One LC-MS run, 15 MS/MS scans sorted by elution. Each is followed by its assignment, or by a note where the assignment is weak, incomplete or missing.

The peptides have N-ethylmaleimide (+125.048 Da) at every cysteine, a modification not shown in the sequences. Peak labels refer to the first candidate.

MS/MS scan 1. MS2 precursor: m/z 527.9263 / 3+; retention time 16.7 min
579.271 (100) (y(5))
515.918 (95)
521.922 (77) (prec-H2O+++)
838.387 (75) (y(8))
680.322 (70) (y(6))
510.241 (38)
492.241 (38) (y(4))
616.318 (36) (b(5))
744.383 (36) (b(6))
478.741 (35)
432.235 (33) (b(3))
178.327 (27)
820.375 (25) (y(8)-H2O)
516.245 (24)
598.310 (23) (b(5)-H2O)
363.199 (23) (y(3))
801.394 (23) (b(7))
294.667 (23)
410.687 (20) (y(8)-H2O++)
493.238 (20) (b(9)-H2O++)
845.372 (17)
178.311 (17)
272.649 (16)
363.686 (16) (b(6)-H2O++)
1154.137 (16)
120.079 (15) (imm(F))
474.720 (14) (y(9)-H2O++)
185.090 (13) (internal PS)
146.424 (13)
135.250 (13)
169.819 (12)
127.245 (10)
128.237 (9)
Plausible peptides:
- FRQPSQGTTSETSR (confidence 0.95)

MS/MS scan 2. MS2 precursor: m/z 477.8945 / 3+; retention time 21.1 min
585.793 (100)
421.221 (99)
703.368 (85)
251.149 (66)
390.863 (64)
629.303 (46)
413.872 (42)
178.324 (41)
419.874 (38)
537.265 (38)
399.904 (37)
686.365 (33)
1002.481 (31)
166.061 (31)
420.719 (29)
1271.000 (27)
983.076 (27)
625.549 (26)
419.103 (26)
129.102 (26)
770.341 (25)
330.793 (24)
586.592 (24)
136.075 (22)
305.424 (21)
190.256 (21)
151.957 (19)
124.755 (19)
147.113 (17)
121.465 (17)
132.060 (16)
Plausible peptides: no peptide assigned

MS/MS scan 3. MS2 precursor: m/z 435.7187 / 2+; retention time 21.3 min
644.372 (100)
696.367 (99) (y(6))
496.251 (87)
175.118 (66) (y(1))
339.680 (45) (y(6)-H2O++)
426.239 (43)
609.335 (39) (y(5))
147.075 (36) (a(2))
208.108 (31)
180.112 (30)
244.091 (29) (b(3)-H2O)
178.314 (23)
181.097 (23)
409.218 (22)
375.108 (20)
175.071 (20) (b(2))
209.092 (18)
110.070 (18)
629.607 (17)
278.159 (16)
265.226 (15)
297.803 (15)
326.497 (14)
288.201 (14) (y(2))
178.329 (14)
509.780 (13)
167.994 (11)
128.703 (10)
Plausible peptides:
- SSSFSSIR (confidence 0.70)

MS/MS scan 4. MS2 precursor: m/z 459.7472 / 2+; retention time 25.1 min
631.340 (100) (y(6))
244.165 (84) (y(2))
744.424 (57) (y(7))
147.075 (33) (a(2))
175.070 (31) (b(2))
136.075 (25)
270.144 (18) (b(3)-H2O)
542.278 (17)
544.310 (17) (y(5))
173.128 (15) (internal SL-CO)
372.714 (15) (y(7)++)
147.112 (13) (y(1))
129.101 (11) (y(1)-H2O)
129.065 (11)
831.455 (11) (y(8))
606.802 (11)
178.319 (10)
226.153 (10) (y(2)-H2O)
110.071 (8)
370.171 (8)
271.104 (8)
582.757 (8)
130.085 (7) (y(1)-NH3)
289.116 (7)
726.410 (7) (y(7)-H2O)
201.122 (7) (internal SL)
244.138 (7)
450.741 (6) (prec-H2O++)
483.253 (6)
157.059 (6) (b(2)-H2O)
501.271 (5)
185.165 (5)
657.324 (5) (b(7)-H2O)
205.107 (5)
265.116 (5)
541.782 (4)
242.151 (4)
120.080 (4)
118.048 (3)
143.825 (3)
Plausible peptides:
- SSLSNSVPK (confidence 0.98)

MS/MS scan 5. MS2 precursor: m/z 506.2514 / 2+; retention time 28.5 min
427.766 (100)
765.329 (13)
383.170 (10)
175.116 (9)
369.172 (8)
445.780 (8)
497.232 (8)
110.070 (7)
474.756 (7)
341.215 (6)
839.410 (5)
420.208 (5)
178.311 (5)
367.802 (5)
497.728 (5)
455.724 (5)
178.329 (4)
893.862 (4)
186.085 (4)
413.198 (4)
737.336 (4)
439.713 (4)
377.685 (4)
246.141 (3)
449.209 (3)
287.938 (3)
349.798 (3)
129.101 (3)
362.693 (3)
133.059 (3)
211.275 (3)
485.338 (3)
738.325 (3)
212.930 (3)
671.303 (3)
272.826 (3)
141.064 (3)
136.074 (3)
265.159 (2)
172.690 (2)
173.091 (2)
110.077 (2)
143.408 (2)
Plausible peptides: no reliable match

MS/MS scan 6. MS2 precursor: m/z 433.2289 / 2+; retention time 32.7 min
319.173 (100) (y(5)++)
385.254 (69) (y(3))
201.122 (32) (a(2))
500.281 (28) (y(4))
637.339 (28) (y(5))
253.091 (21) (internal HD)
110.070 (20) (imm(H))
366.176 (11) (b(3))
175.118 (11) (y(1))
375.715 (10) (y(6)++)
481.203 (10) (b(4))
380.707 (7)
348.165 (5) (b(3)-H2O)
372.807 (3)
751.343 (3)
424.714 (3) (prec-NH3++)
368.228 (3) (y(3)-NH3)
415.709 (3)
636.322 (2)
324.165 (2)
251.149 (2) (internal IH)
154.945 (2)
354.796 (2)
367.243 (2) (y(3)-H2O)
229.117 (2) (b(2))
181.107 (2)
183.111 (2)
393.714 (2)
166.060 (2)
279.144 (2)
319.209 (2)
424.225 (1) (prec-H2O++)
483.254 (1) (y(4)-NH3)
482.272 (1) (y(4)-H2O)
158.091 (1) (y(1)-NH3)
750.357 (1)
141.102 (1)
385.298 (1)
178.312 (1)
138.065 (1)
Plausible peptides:
- DIHDPLR (confidence 0.90)

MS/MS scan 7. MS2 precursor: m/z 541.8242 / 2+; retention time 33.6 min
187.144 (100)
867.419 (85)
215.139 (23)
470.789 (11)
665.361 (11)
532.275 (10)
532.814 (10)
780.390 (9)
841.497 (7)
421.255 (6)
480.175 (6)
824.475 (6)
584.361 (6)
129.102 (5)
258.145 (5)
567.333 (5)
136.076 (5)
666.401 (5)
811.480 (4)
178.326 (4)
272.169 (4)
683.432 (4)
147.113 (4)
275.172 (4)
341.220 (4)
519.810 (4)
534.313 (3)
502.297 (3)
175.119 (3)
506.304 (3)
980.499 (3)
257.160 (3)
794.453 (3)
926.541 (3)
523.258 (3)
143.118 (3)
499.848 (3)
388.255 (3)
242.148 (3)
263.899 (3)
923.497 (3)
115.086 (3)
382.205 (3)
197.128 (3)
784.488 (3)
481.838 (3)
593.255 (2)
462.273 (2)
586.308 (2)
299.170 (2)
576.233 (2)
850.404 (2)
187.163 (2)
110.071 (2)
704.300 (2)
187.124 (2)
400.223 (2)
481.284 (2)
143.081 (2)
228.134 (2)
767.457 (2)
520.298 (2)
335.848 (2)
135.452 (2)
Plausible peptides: not identified

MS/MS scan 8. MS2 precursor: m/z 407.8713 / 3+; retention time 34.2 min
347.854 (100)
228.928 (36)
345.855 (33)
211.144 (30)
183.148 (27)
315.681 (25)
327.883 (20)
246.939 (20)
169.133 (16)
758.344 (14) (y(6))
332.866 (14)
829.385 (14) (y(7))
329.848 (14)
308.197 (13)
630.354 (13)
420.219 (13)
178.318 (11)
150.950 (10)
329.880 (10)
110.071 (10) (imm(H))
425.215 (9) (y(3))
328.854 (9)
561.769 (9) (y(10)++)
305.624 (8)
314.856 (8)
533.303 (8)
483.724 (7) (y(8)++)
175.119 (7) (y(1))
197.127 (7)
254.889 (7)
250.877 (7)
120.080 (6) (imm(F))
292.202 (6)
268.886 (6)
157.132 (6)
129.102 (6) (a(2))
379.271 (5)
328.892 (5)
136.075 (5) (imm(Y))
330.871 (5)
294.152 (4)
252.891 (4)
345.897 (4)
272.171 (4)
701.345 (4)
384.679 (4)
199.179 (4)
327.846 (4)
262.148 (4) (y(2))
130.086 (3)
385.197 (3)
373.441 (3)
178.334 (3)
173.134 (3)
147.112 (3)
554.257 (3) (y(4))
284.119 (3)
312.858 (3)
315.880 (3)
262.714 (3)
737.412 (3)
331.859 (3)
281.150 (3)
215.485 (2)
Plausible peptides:
- VGVHAGFEYSR (confidence 0.90)

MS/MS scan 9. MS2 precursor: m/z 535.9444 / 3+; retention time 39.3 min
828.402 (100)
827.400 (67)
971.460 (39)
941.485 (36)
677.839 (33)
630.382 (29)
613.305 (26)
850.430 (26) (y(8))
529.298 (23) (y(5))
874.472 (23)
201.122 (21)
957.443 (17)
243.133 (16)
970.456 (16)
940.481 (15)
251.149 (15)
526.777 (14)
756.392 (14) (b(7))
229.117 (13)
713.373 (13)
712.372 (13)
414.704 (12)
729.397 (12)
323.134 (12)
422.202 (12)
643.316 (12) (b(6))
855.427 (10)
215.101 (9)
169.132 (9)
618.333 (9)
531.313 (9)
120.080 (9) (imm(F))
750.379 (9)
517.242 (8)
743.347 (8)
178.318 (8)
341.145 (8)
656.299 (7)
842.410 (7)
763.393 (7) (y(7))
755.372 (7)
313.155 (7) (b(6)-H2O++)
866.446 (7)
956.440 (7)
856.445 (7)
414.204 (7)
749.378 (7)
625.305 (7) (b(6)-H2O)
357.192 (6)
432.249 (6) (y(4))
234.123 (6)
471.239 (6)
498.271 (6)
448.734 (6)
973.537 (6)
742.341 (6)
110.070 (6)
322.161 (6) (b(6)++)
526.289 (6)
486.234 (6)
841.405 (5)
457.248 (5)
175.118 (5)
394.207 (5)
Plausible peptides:
- SSRQPSISSFPSTPK (confidence 0.75)

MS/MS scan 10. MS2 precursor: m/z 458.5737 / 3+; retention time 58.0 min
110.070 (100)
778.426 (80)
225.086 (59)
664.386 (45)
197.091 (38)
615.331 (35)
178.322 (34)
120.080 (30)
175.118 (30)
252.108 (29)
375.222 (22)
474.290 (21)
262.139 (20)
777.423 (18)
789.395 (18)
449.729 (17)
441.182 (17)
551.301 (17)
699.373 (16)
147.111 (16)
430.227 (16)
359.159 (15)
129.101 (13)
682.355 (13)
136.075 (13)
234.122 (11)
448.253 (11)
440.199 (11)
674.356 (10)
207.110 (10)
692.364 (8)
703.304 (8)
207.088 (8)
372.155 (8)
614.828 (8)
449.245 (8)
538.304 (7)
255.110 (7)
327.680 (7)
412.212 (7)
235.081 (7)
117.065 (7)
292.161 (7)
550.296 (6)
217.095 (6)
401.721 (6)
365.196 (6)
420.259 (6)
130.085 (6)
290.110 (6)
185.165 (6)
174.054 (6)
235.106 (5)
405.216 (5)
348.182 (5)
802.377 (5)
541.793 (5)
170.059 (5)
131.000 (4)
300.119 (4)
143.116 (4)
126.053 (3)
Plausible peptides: no confident match

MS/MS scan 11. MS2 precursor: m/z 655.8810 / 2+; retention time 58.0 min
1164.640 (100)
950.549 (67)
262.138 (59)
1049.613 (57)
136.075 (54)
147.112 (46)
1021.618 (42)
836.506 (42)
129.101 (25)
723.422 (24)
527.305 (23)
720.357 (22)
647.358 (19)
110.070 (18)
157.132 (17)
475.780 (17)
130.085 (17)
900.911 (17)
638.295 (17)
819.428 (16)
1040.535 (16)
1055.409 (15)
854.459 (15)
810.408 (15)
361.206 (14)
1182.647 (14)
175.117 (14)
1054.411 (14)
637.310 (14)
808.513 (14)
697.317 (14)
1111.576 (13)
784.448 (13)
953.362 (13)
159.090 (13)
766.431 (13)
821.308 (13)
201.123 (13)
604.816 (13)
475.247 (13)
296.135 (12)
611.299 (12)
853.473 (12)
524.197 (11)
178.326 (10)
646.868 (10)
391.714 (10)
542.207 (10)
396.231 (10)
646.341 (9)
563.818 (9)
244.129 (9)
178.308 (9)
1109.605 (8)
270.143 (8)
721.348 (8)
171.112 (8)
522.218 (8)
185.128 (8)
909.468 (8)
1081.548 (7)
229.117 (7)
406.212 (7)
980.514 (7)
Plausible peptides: unidentified

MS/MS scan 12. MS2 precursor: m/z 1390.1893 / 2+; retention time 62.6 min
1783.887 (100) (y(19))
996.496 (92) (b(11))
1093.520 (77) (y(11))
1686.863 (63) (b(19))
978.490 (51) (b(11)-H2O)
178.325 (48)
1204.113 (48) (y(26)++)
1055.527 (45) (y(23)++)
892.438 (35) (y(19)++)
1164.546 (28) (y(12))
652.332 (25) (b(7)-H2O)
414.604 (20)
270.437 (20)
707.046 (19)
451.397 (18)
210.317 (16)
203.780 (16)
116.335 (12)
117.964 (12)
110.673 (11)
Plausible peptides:
- SPSTPVTPASAPPPVGTAAPGSVDGFTGEK (confidence 0.60)

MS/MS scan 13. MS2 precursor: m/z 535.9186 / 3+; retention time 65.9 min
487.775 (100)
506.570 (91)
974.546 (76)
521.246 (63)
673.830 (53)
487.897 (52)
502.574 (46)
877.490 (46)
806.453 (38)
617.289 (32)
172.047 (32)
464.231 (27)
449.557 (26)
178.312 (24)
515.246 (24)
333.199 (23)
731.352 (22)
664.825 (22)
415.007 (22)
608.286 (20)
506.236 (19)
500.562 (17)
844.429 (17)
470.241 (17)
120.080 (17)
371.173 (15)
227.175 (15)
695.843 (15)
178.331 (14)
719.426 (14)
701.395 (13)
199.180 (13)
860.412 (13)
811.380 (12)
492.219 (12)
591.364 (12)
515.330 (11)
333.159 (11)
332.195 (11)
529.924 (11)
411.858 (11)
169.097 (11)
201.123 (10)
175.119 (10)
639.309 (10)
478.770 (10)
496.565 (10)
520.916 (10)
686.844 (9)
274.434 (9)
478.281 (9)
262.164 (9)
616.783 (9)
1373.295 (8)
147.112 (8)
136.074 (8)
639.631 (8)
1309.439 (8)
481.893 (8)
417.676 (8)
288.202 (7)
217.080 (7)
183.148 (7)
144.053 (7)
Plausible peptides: no peptide assigned

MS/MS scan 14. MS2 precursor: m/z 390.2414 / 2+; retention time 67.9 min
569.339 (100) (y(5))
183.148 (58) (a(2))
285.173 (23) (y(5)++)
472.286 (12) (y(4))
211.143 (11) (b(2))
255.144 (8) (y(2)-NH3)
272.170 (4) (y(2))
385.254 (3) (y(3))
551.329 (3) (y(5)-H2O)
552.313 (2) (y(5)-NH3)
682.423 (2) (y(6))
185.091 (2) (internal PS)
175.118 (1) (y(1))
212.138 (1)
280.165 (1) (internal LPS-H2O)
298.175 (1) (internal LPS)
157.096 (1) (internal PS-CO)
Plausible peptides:
- PLPSLPR (confidence 0.85)
- LPPSLPR (confidence 0.05)

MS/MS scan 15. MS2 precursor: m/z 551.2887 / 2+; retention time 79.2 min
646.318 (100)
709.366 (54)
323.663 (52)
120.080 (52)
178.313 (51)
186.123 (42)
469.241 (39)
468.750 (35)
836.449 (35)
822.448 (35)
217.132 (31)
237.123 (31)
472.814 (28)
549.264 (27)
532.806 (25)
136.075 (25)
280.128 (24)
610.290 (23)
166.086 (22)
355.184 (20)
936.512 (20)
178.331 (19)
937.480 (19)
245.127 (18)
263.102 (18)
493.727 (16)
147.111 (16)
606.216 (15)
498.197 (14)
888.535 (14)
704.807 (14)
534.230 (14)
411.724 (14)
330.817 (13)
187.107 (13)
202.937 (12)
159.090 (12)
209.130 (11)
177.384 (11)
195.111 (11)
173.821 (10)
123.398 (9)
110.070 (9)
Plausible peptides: unassigned

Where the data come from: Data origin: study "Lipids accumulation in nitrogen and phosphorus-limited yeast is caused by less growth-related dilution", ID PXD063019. Species listed for the study: Yarrowia lipolytica and Rhodotorula toruloides. Conditions of this sample: strain: IFO0880; material: cells; method: label-free data-dependent acquisition, Orbitrap Fusion Lumos. Peptides were produced with trypsin as the protease. The fragments were produced by HCD.